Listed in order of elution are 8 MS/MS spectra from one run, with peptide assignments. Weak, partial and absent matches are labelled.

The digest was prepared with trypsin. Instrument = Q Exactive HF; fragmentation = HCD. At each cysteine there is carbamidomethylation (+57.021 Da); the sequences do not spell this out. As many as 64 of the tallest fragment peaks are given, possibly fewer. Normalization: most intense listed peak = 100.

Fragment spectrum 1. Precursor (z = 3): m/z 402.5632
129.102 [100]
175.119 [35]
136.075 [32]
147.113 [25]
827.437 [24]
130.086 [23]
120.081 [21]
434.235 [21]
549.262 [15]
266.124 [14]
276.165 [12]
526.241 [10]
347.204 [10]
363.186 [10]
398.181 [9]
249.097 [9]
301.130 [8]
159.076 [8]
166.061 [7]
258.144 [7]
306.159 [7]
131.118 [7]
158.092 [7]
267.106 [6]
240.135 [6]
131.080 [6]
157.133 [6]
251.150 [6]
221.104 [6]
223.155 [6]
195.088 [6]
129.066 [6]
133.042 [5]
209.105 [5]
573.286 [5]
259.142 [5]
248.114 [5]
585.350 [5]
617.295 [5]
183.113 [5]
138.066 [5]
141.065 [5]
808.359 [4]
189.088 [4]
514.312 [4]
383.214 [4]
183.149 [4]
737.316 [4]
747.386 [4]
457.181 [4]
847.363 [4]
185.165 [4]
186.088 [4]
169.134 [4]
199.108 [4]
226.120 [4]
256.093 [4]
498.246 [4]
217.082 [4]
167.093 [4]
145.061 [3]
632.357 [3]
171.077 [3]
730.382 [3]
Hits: {"EHILQAGGPKR": 0.50}
Peak annotations: y1-NH3 = 158.092; y1 = 175.119; b2-H2O = 249.097; b2 = 267.106; y5 = 514.312; y6 = 585.350

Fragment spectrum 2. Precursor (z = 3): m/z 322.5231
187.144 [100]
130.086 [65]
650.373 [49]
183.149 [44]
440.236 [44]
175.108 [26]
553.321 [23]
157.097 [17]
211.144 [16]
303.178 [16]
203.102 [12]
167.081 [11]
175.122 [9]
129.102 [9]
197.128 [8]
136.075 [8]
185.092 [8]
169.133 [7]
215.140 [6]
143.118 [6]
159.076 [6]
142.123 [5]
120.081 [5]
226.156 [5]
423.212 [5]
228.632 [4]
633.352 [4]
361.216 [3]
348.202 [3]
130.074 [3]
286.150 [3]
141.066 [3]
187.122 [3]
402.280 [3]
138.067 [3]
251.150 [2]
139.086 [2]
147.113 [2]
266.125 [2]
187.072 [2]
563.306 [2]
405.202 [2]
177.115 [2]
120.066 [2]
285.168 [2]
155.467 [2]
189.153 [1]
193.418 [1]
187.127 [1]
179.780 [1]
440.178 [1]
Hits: {"TTIPLHQR": 0.99}
Peak annotations: a2 = 175.108; y1 = 175.122; b2-H2O = 185.092; b2 = 203.102; y2-H2O = 285.168; y2-NH3 = 286.150; y2 = 303.178; internal PLH = 348.202; y3-NH3 = 423.212; y3 = 440.236; y4 = 553.321; y5-NH3 = 633.352; y5 = 650.373

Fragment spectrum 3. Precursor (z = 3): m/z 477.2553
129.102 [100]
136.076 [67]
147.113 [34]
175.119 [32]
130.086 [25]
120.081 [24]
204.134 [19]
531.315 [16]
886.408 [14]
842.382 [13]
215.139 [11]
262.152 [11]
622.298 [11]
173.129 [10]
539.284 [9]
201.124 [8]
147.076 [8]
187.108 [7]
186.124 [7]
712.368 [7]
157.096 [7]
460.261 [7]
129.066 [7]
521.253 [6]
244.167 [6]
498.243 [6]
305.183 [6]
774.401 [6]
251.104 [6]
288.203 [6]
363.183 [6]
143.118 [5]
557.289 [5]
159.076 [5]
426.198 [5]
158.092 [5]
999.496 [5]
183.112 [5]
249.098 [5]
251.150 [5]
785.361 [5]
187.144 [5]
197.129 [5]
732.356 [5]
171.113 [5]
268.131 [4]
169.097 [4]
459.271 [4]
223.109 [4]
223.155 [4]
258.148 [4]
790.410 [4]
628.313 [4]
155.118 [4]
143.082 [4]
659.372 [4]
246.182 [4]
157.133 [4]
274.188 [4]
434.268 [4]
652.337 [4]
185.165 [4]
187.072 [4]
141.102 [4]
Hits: {"EAKDLVDGAPSTVK": 0.95}
Peak annotations: y1-H2O = 129.102; y1-NH3 = 130.086; y1 = 147.113; y2 = 246.182; b4-H2O = 426.198; y4 = 434.268; y5 = 531.315; b5-H2O = 539.284; b5 = 557.289; y7 = 659.372; y8 = 774.401

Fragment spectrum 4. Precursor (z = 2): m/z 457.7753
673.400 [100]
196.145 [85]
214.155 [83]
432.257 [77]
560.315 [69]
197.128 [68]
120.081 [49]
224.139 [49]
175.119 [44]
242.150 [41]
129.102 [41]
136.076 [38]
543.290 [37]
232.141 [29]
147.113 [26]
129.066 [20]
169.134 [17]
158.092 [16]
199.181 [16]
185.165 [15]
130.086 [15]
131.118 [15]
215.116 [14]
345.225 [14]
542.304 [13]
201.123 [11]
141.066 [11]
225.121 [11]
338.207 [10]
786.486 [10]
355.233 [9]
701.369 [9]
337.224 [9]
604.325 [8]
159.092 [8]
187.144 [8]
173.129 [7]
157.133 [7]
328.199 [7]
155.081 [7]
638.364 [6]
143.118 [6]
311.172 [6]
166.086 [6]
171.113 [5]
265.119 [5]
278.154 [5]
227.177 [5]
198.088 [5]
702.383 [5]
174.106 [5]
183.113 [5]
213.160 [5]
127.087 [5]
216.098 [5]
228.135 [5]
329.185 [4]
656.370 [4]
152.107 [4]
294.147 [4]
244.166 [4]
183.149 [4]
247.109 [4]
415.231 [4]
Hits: {"QLLQSLGR": 0.99}
Peak annotations: internal LG-CO = 143.118; y1-NH3 = 158.092; internal LG = 171.113; internal SL-CO = 173.129; y1 = 175.119; internal SL-H2O = 183.113; internal QS-H2O = 198.088; internal LL-CO = 199.181; internal SL = 201.123; a2 = 214.155; y2-NH3 = 215.116; internal QS = 216.098; b2-H2O = 224.139; b2-NH3 = 225.121; internal LL = 227.177; y2 = 232.141; b2 = 242.150; y3-NH3 = 328.199; b3-H2O = 337.224; b3-NH3 = 338.207; y3 = 345.225; b3 = 355.233; y4-NH3 = 415.231; y4 = 432.257; y5-H2O = 542.304; y5-NH3 = 543.290; y5 = 560.315; y6-NH3 = 656.370; y6 = 673.400; y7 = 786.486

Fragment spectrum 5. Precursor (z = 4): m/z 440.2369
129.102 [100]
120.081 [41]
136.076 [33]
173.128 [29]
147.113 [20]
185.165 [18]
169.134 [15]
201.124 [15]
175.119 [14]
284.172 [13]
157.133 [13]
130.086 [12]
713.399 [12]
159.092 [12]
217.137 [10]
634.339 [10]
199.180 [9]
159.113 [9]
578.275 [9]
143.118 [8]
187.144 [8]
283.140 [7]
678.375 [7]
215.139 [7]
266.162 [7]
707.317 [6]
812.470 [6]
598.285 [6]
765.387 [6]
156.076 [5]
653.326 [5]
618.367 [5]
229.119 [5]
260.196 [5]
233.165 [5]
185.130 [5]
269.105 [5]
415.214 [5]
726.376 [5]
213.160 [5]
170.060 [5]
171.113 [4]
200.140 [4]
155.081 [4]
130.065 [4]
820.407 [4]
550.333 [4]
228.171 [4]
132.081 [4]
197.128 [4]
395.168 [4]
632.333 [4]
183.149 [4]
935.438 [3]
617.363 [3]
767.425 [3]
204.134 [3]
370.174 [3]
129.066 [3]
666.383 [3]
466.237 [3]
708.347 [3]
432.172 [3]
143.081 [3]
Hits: {"IVKPGQSLDLEYMHK": 0.99}
Peak annotations: y1-H2O = 129.102; y1-NH3 = 130.086; immonium Y = 136.076; y1 = 147.113; a2 = 185.165; b2 = 213.160; y2-H2O = 266.162; internal PGQ = 283.140; y2 = 284.172; internal PGQS = 370.174; y3 = 415.214; internal YMH = 432.172; y4 = 578.275; internal PGQSLD = 598.285; y5 = 707.317; y6 = 820.407; y7 = 935.438

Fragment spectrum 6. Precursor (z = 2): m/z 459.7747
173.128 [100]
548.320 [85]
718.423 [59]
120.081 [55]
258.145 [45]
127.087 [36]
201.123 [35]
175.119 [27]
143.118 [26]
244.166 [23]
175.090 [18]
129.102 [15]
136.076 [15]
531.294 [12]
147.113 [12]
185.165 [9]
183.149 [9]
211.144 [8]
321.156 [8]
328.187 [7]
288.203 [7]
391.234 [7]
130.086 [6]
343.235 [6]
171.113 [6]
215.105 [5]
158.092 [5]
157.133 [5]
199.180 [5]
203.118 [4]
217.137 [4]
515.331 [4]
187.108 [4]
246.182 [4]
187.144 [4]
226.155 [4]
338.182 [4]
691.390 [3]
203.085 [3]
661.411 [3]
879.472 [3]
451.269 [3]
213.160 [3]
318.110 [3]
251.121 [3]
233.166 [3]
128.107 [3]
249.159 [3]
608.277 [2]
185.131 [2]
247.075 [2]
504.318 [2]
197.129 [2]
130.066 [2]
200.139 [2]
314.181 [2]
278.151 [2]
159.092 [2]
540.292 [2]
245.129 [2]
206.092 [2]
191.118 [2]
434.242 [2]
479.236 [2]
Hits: {"SLGIPLYR": 0.95}
Peak annotations: immonium Y = 136.076; internal LG-CO = 143.118; y1-NH3 = 158.092; internal LG = 171.113; a2 = 173.128; y1 = 175.119; internal IP-CO = 183.149; b2 = 201.123; internal IP = 211.144; b3 = 258.145; y2-NH3 = 321.156; y2 = 338.182; y3-NH3 = 434.242; y3 = 451.269; y4-NH3 = 531.294; y4 = 548.320; y6 = 718.423

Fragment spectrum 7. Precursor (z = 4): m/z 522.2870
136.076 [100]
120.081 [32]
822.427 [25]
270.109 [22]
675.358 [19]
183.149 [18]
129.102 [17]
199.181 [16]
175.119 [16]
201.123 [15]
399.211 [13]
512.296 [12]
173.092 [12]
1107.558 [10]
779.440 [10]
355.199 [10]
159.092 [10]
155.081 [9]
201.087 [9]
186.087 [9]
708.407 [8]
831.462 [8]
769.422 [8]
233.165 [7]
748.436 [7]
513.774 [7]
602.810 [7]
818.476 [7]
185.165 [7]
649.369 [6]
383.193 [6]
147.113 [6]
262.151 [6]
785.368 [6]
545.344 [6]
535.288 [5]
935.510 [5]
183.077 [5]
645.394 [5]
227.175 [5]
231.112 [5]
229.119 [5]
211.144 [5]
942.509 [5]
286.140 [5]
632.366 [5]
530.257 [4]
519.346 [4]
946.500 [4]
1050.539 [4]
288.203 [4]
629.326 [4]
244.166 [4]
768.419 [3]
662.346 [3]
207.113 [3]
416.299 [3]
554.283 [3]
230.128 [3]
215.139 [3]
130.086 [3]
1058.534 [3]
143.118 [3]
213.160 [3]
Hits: {"ILPISDKYVDYAYEIKR": 0.90}
Peak annotations: immonium Y = 136.076; y1 = 175.119; a2 = 199.181; b2 = 227.175; y3 = 416.299; y4 = 545.344; y5 = 708.407; y6 = 779.440; y7 = 942.509
Another precursor seems to contribute: EAYPGDIFYLHSR/3 at m/z 523.26, with b2 = 201.087; y2 = 262.151; y3 = 399.211; y4 = 512.296; y5 = 675.358; y6 = 822.427; y7 = 935.510; y8 = 1050.539; y9 = 1107.558

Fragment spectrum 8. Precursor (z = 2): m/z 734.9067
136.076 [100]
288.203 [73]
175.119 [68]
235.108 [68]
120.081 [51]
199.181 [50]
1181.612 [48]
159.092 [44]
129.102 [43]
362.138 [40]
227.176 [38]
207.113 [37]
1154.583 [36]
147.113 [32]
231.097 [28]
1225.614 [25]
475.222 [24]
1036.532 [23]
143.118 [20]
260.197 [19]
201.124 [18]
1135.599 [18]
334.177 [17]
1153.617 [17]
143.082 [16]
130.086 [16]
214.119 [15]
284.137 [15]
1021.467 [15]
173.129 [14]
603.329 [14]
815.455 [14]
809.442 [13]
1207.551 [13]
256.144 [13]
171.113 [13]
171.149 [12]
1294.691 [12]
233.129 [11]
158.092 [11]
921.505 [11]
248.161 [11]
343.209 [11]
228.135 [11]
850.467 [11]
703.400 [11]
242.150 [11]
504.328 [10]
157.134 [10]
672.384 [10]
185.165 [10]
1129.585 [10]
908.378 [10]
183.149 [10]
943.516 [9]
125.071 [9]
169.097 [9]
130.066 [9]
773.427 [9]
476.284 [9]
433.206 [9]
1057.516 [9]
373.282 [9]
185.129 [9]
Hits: {"LIAPWREWELR": 0.65}
Peak annotations: y1-NH3 = 158.092; immonium W = 159.092; y1 = 175.119; a2 = 199.181; b2 = 227.176; y2 = 288.203; y4 = 603.329; y7-NH3 = 1057.516; a9 = 1153.617; y8-NH3 = 1154.583; b9 = 1181.612; y9-NH3 = 1225.614; b10 = 1294.691